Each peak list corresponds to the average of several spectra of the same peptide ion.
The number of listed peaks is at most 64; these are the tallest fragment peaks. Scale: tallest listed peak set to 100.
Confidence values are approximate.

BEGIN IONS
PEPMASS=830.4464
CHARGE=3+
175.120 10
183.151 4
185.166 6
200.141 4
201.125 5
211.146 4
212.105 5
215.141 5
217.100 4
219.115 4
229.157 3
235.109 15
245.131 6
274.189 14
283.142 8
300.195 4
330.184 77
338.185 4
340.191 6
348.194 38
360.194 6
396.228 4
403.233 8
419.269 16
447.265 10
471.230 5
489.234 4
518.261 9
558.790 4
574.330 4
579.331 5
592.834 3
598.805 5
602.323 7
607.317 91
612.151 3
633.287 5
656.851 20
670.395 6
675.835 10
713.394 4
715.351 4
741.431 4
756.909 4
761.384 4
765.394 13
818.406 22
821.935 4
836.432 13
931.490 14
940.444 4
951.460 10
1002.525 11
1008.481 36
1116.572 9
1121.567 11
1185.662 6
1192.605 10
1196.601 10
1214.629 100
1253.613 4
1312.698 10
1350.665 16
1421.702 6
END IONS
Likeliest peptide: IGIDLGGTKTEVIALGDAGEQLYR
Reliability: good
Modified residues: none; Calculated monoisotopic mass: 2488.3173 Da; Explained intensity: 15%; Protein: Fructokinase (mak, P23917); Residues: 3-26
Explained peaks: 175.120 y1; 338.185 y2; 579.331 y4; 592.834 b12(2+); 741.431 b15(2+); 765.394 y6; 836.432 y7; 951.460 y8; 1008.481 y9; 1121.567 y10; 1192.605 y11

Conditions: The sample originates from Escherichia coli. Fragmentation mode: HCD.